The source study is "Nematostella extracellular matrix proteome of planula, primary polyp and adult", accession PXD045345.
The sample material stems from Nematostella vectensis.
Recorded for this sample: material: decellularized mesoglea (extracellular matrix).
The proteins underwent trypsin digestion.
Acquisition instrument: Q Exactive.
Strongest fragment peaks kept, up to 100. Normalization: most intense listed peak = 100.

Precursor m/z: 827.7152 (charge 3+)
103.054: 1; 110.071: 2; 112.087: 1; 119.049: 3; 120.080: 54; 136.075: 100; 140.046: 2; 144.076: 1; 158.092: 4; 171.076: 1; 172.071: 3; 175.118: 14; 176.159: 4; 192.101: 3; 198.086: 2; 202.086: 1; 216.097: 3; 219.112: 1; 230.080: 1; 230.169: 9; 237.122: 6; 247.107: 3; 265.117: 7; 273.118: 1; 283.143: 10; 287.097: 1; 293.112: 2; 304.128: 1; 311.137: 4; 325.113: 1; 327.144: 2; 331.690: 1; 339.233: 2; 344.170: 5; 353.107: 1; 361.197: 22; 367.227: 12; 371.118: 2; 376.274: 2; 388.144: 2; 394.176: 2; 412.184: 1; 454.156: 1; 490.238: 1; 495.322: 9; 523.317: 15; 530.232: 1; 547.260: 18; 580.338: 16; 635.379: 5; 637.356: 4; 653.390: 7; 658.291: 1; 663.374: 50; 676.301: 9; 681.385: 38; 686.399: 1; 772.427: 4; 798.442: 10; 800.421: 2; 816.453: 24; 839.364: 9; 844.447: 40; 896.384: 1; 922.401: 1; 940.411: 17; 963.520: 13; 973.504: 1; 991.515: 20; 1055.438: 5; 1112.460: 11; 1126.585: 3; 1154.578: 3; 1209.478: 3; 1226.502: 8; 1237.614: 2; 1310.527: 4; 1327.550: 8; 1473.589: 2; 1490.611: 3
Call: [TMT6plex]-HGVGTYFYTNGDTYEGEWR, 99%
Modifications: a TMT 6/10/11-plex tag on the N-terminus
Theoretical neutral mass: 2480.1236 Da
Error: +0.1 ppm
Bonds covered: 17 of 18
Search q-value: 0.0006
Protein match: Radial spoke head 1 homolog (NEMVEDRAFT_v1g209191, A7SAB7)
Organism: Nematostella vectensis
Order taken from the database: G2-V3
Ions assigned: 110.071 imm(H); 112.087 imm(R-NH3); 120.080 imm(F); 136.075 imm(Y); 144.076 int NG-CO; 158.092 y1-NH3; 172.071 int NG; 175.118 y1; 198.086 int TN-H2O; 216.097 int TN; 230.169 whole tag; 237.122 int TY-CO; 247.107 int TY-H2O; 265.117 int TY; 273.118 int TNG; 283.143 int YF-CO; 287.097 int NGD; 293.112 int YE; 311.137 int YF; 339.233 a1; 344.170 y2-NH3; 361.197 y2; 367.227 b1; 388.144 int TNGD; 394.176 int TYF-H2O; 412.184 int TYF; 490.238 y3; 495.322 a3; 523.317 b3; 530.232 y4-NH3; 547.260 y4; 580.338 b4; 653.390 a5; 658.291 y5-H2O; 663.374 b5-H2O; 676.301 y5; 681.385 b5; 816.453 a6; 839.364 y6; 844.447 b6; 922.401 y7-H2O; 940.411 y7; 963.520 a7; 973.504 b7-H2O; 991.515 b7; 1055.438 y8; 1112.460 y9; 1126.585 a8; 1154.578 b8; 1209.478 y10-NH3; 1226.502 y10; 1237.614 b9-H2O; 1310.527 y11-NH3; 1327.550 y11; 1473.589 y12-NH3; 1490.611 y12